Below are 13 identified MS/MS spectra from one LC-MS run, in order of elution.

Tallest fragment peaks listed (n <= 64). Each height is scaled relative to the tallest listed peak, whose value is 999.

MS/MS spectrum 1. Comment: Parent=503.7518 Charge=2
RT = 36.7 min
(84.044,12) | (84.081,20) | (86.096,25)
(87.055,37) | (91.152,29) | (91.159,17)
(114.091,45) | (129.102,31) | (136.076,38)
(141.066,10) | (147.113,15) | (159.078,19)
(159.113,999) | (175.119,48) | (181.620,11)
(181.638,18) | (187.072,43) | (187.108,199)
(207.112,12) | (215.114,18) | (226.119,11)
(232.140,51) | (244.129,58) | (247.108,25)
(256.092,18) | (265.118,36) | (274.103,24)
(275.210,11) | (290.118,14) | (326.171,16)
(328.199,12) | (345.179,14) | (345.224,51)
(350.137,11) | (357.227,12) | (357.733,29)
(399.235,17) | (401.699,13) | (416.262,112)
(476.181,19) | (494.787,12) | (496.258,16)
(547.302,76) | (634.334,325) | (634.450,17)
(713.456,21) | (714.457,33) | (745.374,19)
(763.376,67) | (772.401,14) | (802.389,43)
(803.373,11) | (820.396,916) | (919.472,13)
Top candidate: SVGESMALGR
Confidence: 99%
Peak identities: imm. E-H2O at 84.04, imm. L/I at 86.10, internal GE-CO at 159.08, a(2) at 159.11, y(1) at 175.12, internal GE at 187.07, b(2) at 187.11, y(2)-NH3 at 215.11, b(3)-H2O at 226.12, y(2) at 232.14, b(3) at 244.13, internal GES-H2O at 256.09, internal GES at 274.10, internal SMA at 290.12, y(3)-NH3 at 328.20, y(3) at 345.22, y(4)-NH3 at 399.24, y(8)-H2O²⁺ at 401.70, y(4) at 416.26, y(5) at 547.30, y(6) at 634.33, y(7) at 763.38, y(8)-H2O at 802.39, y(8)-NH3 at 803.37, y(8) at 820.40, y(9) at 919.47

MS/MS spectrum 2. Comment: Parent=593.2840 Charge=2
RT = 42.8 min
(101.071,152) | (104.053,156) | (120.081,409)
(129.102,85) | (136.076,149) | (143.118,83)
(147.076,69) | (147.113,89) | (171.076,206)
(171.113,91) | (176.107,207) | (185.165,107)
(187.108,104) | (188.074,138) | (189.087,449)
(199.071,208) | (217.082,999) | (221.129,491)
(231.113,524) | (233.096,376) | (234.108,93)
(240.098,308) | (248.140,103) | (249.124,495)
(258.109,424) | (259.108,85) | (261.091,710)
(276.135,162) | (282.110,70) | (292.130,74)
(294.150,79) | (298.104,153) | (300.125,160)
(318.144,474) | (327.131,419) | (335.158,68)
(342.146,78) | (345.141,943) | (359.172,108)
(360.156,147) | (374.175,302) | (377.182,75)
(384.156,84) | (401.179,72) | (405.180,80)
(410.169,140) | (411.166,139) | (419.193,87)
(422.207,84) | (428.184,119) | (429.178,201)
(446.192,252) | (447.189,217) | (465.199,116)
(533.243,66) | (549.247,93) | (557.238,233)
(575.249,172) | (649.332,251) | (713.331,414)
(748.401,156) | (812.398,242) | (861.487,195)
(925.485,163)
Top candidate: MELVYQQM(ox)K
Confidence: 99%
Peak identities: imm. Q at 101.07, imm. M at 104.05, y(1)-H2O at 129.10, imm. Y at 136.08, y(1) at 147.11, a(2) at 233.10, b(2) at 261.09, y(2) at 294.15, b(3) at 374.18, y(3)-NH3 at 405.18, y(3) at 422.21, y(4)-NH3 at 533.24, y(5)-CH4SO at 649.33, y(5) at 713.33, y(6)-CH4SO at 748.40, y(6) at 812.40, y(7)-CH4SO at 861.49, y(7) at 925.49

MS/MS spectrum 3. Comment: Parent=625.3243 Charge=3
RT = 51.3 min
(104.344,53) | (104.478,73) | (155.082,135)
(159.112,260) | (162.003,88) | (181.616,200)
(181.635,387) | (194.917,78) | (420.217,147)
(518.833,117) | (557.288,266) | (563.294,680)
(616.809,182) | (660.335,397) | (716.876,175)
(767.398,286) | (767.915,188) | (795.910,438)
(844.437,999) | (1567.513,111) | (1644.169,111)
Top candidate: SVPGTLSTTRPLEDASSR
Confidence: 90%
Peak identities: internal PG at 155.08, a(2) at 159.11, y(4) at 420.22, y(10)-H2O²⁺ at 557.29, y(16)³⁺ at 563.29, y(11)²⁺ at 616.81, y(12)²⁺ at 660.34, y(13)²⁺ at 716.88, y(14)²⁺ at 767.40, y(15)²⁺ at 795.91, b(9) at 844.44

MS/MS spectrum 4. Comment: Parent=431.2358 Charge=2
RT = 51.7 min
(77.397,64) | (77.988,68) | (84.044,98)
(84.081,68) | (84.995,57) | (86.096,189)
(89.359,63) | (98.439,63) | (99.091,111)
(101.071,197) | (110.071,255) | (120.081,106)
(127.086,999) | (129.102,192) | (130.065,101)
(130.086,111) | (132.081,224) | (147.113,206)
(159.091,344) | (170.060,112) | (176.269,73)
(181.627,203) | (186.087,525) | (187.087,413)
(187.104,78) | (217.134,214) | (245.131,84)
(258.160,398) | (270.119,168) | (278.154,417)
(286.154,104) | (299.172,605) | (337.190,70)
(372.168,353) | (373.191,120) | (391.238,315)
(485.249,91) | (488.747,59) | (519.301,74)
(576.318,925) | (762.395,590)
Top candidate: VWGQLMK
Confidence: 99%
Peak identities: imm. Q-NH3 at 84.04, imm. K-NH3 at 84.08, imm. L/I at 86.10, imm. Q at 101.07, y(1)-H2O at 129.10, y(1)-NH3 at 130.09, y(1) at 147.11, imm. W at 159.09, a(2) at 258.16, y(2) at 278.15, b(2) at 286.15, internal GQL at 299.17, internal WGQ at 372.17, y(6)-NH3²⁺ at 373.19, y(3) at 391.24, internal WGQL at 485.25, y(4) at 519.30, y(5) at 576.32, y(6) at 762.40

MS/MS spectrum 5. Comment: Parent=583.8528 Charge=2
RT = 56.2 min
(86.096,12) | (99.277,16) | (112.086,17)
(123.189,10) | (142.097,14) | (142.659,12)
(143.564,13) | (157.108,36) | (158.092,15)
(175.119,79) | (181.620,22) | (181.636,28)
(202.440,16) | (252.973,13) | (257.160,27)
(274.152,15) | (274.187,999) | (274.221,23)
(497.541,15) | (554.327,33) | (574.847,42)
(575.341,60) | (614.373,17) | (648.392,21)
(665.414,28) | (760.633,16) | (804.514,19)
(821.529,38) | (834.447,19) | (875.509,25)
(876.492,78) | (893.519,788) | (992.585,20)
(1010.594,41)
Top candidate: RPNIAIIDVR
Confidence: 90%
Peak identities: imm. L/I at 86.10, imm. R-NH3 at 112.09, y(1)-H2O at 157.11, y(1)-NH3 at 158.09, y(1) at 175.12, y(2)-NH3 at 257.16, y(2) at 274.19, precursor-H2O²⁺ at 574.85, precursor-NH3²⁺ at 575.34, b(6) at 665.41, b(8)-H2O at 875.51, b(8)-NH3 at 876.49, b(8) at 893.52, b(9) at 992.59, y(9) at 1010.59

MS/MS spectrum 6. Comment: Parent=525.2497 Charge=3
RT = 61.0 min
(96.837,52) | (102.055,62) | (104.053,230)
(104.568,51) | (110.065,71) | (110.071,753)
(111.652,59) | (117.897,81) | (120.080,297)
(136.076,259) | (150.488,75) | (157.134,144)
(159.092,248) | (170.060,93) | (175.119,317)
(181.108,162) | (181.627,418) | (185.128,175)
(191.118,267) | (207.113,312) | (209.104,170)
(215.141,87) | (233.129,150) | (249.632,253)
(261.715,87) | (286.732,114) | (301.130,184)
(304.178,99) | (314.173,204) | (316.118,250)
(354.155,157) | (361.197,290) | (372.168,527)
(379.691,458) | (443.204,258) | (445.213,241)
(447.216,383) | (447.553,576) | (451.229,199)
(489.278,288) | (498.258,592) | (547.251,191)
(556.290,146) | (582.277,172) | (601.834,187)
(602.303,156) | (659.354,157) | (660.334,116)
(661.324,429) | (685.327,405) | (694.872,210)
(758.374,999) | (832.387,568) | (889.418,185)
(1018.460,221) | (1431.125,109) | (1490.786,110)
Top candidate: AYHALEMPYHWR
Confidence: 99%
Peak identities: imm. E at 102.06, imm. M at 104.05, imm. H at 110.07, imm. Y at 136.08, internal AL-CO at 157.13, imm. W at 159.09, y(1) at 175.12, internal HA-CO at 181.11, internal AL at 185.13, a(2) at 207.11, internal HA at 209.10, y(3)²⁺ at 249.63, internal YH at 301.13, internal ALE at 314.17, b(3)-H2O at 354.16, y(2) at 361.20, b(3) at 372.17, y(5)²⁺ at 379.69, b(4) at 443.20, y(6)²⁺ at 445.21, y(10)³⁺ at 447.22, y(10)³⁺+i at 447.55, internal HALE at 451.23, y(3) at 498.26, b(5) at 556.29, y(4) at 661.32, b(6) at 685.33, y(5) at 758.37, y(6) at 889.42, y(7) at 1018.46

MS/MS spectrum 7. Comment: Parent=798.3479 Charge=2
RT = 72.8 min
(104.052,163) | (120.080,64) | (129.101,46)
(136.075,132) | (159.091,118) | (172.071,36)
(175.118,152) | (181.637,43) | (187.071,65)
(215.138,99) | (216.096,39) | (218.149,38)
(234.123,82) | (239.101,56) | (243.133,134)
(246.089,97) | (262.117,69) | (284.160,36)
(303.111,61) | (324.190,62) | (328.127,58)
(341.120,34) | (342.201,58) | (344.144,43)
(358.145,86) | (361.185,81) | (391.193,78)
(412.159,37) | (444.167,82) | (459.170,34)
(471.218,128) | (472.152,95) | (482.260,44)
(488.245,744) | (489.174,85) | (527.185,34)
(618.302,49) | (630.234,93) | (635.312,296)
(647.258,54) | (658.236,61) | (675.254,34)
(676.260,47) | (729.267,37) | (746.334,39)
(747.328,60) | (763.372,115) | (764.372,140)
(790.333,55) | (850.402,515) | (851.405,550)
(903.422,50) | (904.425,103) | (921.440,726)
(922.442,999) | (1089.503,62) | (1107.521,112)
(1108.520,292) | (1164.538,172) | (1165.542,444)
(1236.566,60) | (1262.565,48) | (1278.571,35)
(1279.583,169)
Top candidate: ADMNGWASQFPSER
Confidence: 99%
Peak identities: imm. M at 104.05, imm. F at 120.08, imm. W at 159.09, internal NG at 172.07, y(1) at 175.12, b(2) at 187.07, internal SQ at 216.10, internal MN at 246.09, internal MNG at 303.11, y(3) at 391.19, y(4)-NH3 at 471.22, b(5)-NH3 at 472.15, y(4) at 488.25, b(5) at 489.17, y(5) at 635.31, a(6) at 647.26, b(6) at 675.25, b(7)-NH3 at 729.27, y(6) at 763.37, y(7) at 850.40, y(7)+i at 851.41, y(8)-H2O at 903.42, y(8) at 921.44, y(9)-H2O at 1089.50, y(9) at 1107.52, y(10) at 1164.54, y(11) at 1278.57

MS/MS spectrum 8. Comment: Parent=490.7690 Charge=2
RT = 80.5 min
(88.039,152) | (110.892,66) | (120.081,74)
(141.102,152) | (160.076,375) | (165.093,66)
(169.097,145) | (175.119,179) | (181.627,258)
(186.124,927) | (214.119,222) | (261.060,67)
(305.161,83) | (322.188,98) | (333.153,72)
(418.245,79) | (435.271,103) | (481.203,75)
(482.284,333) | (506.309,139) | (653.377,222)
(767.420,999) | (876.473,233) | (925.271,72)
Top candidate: NVNFAIFR
Confidence: 99%
Peak identities: imm. F at 120.08, y(1) at 175.12, a(2) at 186.12, b(2) at 214.12, y(2)-NH3 at 305.16, y(2) at 322.19, internal NFA at 333.15, y(3)-NH3 at 418.25, y(3) at 435.27, y(4) at 506.31, y(5) at 653.38, y(6) at 767.42

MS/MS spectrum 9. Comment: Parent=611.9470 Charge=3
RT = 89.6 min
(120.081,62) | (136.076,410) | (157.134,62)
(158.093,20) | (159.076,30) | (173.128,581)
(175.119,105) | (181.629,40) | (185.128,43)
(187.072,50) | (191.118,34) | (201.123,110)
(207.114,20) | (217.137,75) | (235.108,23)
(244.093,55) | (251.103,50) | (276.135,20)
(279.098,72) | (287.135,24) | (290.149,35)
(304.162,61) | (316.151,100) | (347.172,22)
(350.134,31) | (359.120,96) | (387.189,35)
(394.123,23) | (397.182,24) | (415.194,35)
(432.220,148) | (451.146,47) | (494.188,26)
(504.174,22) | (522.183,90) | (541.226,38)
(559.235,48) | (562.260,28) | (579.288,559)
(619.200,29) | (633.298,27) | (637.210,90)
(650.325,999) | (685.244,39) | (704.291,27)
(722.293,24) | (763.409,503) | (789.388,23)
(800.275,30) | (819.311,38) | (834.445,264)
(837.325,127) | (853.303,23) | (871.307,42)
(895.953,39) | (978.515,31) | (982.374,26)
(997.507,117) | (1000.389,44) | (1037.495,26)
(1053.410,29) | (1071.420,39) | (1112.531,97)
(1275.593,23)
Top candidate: SIDAGDYDYAIAFQER
Confidence: 99%
Peak identities: imm. F at 120.08, imm. Y at 136.08, internal AI-CO at 157.13, y(1)-NH3 at 158.09, internal DA-CO at 159.08, a(2) at 173.13, y(1) at 175.12, internal AI at 185.13, internal DA at 187.07, b(2) at 201.12, internal YA-CO at 207.11, internal YA at 235.11, internal DAG at 244.09, internal DY-CO at 251.10, internal FQ at 276.14, internal DY at 279.10, y(2)-NH3 at 287.14, y(4)²⁺ at 290.15, y(2) at 304.16, b(3) at 316.15, internal AFQ at 347.17, internal DYA at 350.13, internal DAGD at 359.12, b(4) at 387.19, internal DYD at 394.12, y(3)-NH3 at 415.19, y(3) at 432.22, internal GDYD at 451.15, b(6)-H2O at 541.23, b(6) at 559.24, y(4)-NH3 at 562.26, y(4) at 579.29, y(5)-NH3 at 633.30, y(5) at 650.33, b(7)-H2O at 704.29, b(7) at 722.29, y(6) at 763.41, b(8)-H2O at 819.31, y(7) at 834.45, b(8) at 837.33, b(9)-H2O at 982.37, y(8) at 997.51, b(9) at 1000.39, b(10)-H2O at 1053.41, b(10) at 1071.42, y(9) at 1112.53, y(10) at 1275.59

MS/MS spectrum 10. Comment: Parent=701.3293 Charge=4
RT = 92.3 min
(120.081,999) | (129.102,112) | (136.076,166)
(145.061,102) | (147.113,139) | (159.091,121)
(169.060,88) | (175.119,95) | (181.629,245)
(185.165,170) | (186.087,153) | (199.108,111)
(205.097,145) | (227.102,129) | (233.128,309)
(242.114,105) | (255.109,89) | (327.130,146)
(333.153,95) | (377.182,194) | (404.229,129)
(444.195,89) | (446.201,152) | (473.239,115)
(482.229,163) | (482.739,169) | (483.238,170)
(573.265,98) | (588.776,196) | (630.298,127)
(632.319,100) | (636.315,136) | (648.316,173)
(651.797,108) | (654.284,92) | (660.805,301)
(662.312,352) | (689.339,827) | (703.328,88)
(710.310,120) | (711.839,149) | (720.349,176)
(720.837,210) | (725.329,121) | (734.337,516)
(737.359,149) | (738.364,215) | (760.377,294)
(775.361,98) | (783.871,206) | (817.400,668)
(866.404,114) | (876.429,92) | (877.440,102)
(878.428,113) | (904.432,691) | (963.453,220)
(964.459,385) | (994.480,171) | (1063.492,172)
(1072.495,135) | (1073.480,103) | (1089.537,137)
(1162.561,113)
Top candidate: SGPYGQTFRPDNFVFGQSGAGNNWAK
Confidence: 99%
Peak identities: imm. F at 120.08, y(1)-H2O at 129.10, imm. Y at 136.08, b(2) at 145.06, y(1) at 147.11, imm. W at 159.09, internal GQ at 186.09, internal FG at 205.10, b(3) at 242.11, internal PDN at 327.13, internal QTF at 377.18, y(3) at 404.23, b(5)-H2O at 444.20, internal PDNFV at 573.27, y(5) at 632.32, b(12)-H2O²⁺ at 651.80, b(12)²⁺ at 660.81, y(6) at 689.34, b(13)-H2O²⁺ at 725.33, b(13)²⁺ at 734.34, y(20)³⁺ at 738.36, y(7) at 760.38, b(14)-NH3²⁺ at 775.36, b(14)²⁺ at 783.87, y(8) at 817.40, y(9) at 904.43, b(9) at 994.48, y(11)-NH3 at 1072.50, y(21)-NH3²⁺ at 1162.56
Probable co-eluting peptide: IVMELYADTTPETAENFR, 3+, precursor 700.67. Ions: y(1) at 175.12, y(5) at 636.32, y(6) at 737.36, y(7) at 866.40, y(8) at 963.45

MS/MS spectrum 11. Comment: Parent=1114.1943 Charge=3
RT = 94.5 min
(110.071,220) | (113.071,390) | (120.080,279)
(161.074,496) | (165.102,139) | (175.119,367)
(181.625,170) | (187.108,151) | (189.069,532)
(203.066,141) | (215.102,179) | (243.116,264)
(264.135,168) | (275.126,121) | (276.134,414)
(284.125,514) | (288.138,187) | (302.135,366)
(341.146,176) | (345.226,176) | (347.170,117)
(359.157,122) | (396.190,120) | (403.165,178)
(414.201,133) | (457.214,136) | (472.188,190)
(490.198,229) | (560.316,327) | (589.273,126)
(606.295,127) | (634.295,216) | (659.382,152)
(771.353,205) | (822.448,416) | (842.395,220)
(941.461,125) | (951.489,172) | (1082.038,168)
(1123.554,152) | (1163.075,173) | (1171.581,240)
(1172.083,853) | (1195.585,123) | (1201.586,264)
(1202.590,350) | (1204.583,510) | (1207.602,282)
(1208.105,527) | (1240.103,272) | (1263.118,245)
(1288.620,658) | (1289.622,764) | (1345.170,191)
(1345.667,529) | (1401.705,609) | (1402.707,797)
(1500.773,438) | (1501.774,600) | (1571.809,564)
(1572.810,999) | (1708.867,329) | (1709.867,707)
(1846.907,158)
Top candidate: GMVDSVFQAPM(ox)GTGTHHAVLSSYEYVSQGLR
Confidence: 99%
Peak identities: imm. H at 110.07, imm. F at 120.08, a(2) at 161.07, y(1) at 175.12, b(2) at 189.07, internal VDS-H2O at 284.13, b(3) at 288.14, internal VDS at 302.14, y(3) at 345.23, internal FQA at 347.17, b(4) at 403.17, b(5)-H2O at 472.19, b(5) at 490.20, y(5) at 560.32, y(6) at 659.38, y(7) at 822.45, y(8) at 951.49, y(10) at 1201.59, y(10)+i at 1202.59, y(11) at 1288.62, y(11)+i at 1289.62, y(12) at 1401.71, y(12)+i at 1402.71, y(13) at 1500.77, y(13)+i at 1501.77, y(14) at 1571.81, y(14)+i at 1572.81, y(15) at 1708.87

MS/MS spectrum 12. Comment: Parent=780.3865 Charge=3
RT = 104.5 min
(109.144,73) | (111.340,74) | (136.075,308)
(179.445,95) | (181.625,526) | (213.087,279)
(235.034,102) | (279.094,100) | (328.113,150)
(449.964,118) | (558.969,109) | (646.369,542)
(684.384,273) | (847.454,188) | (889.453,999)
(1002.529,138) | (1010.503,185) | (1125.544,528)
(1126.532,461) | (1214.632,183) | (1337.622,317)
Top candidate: REWVLYYDPDIGGEPLNFR
Confidence: 90%
Peak identities: imm. Y at 136.08, internal DP at 213.09, internal DPD at 328.11, y(5) at 646.37, b(5) at 684.38, b(6) at 847.45, y(8) at 889.45, y(9) at 1002.53, b(7) at 1010.50, b(8) at 1125.54, y(11) at 1214.63, b(10) at 1337.62

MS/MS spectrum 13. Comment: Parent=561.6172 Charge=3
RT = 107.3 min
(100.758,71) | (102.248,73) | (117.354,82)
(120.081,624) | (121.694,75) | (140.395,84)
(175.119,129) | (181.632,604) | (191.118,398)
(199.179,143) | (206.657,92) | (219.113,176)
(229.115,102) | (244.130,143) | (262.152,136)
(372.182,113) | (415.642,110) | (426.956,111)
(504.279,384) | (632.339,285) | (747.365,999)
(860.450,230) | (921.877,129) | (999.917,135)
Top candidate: AFGVSVDFIDQELSR
Confidence: 99%
Peak identities: imm. F at 120.08, y(1) at 175.12, a(2) at 191.12, b(2) at 219.11, y(4)-NH3²⁺ at 244.13, y(2) at 262.15, y(4) at 504.28, y(5) at 632.34, y(6) at 747.37, y(7) at 860.45

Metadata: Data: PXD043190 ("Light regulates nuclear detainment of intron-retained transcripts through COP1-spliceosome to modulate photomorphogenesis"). Biological source: Arabidopsis thaliana. Conditions of this sample: genotype: DCS3 overexpression (HA tag); treatment: immunoprecipitation bait DCS3 (HA tag). The protease used was trypsin. Instrument: Orbitrap Fusion; fragmentation: HCD.